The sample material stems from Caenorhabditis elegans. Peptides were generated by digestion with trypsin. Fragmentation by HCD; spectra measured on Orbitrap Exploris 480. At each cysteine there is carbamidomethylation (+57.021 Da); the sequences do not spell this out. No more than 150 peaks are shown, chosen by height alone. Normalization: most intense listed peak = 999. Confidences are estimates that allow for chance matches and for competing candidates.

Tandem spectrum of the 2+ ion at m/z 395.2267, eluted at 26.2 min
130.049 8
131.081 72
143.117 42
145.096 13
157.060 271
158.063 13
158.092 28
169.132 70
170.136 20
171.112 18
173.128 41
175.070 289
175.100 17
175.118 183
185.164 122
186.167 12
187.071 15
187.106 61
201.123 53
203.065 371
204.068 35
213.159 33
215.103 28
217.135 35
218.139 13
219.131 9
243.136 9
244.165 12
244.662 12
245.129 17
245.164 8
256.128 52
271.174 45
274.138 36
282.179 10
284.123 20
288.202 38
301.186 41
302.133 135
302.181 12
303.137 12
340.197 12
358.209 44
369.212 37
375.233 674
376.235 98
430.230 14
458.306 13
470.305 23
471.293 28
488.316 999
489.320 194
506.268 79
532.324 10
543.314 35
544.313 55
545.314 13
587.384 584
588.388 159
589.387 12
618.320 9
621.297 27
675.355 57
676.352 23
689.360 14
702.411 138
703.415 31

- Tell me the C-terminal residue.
  Arginine, R.

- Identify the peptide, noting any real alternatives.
  SDVISIR
P(correct): 99%
Close rivals: none

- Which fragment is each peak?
  158.092 y1-NH3
173.128 IS-CO internal
175.070 a2
175.118 y1
185.164 VI-CO internal
186.167 VI-CO internal isotope
187.106 DV-CO internal
201.123 IS internal
203.065 b2
204.068 b2 isotope
213.159 VI internal
215.103 DV internal
244.662 y4²⁺
245.164 y4²⁺ isotope
271.174 y2-NH3
274.138 a3
284.123 b3-H2O
288.202 y2
302.133 b3
303.137 b3 isotope
358.209 y3-NH3
375.233 y3
376.235 y3 isotope
470.305 y4-H2O
471.293 y4-NH3
488.316 y4
489.320 y4 isotope
587.384 y5
588.388 y5 isotope
589.387 y5 2nd isotope
702.411 y6
703.415 y6 isotope

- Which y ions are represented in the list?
  y1, y2, y3, y4, y5 and y6.

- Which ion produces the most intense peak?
  The identity of the m/z 488.316 peak is y4: the last 4 residues (ISIR), charge 1+.

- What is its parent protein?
  CAP-G condensin subunit (capg-2, Q20818), residues 233 to 239.

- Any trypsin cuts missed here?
  No, none.